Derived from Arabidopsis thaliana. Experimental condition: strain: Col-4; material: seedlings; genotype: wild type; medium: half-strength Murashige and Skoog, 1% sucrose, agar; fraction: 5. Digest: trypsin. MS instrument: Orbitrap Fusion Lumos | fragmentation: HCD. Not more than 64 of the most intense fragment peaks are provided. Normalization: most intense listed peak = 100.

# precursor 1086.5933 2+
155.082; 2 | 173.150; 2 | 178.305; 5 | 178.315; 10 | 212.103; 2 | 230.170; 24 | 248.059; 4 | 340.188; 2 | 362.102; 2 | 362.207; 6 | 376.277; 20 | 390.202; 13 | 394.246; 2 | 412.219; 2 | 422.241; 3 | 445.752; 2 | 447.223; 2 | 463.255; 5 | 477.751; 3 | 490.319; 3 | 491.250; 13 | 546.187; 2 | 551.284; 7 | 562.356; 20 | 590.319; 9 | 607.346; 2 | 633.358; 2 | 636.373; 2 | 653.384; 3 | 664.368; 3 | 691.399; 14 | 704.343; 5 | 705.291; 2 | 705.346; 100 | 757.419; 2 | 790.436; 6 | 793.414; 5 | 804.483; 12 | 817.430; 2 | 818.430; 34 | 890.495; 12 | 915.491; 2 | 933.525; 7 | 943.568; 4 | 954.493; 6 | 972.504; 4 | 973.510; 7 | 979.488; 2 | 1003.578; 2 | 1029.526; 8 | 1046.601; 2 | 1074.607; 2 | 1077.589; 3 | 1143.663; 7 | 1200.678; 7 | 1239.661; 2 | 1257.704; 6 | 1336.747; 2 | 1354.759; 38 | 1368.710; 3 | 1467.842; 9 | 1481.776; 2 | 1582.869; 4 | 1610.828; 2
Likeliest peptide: [+229.1629]-C[+57.0215]TVDLPGGPLEIEWK[+229.1629]
P(correct): 0.99
PTMs: a TMT 6/10/11-plex tag on the N-terminus, carbamidomethylation on C1 and a TMT 6/10/11-plex tag on K15; Precursor mass error: +0.8 ppm; Measured neutral mass: 2171.172 Da
Peak assignments:
155.082; 2 int PG | 173.150; 2 ? | 178.305; 5 ? | 178.315; 10 ? | 212.103; 2 int PGG | 230.170; 24 whole tag | 248.059; 4 ? | 340.188; 2 int PLE | 362.102; 2 ? | 362.207; 6 a1 | 376.277; 20 y1 | 390.202; 13 b1 | 394.246; 2 ? | 412.219; 2 ? | 422.241; 3 int PGGPL | 445.752; 2 ? | 447.223; 2 ? | 463.255; 5 a2 | 477.751; 3 ? | 490.319; 3 ? | 491.250; 13 b2 | 546.187; 2 ? | 551.284; 7 int PGGPLE | 562.356; 20 y2 | 590.319; 9 b3 | 607.346; 2 ? | 633.358; 2 ? | 636.373; 2 ? | 653.384; 3 ? | 664.368; 3 ? | 691.399; 14 y3 | 704.343; 5 ? | 705.291; 2 ? | 705.346; 100 b4 | 757.419; 2 ? | 790.436; 6 a5 | 793.414; 5 ? | 804.483; 12 y4 | 817.430; 2 ? | 818.430; 34 b5 | 890.495; 12 ? | 915.491; 2 b6 | 933.525; 7 y5 | 943.568; 4 ? | 954.493; 6 b7-H2O | 972.504; 4 b7 | 973.510; 7 ? | 979.488; 2 ? | 1003.578; 2 ? | 1029.526; 8 b8 | 1046.601; 2 y6 | 1074.607; 2 ? | 1077.589; 3 precursor-H2O++ | 1143.663; 7 y7 | 1200.678; 7 y8 | 1239.661; 2 b10 | 1257.704; 6 y9 | 1336.747; 2 y10-H2O | 1354.759; 38 y10 | 1368.710; 3 b11 | 1467.842; 9 y11 | 1481.776; 2 ? | 1582.869; 4 y12 | 1610.828; 2 b13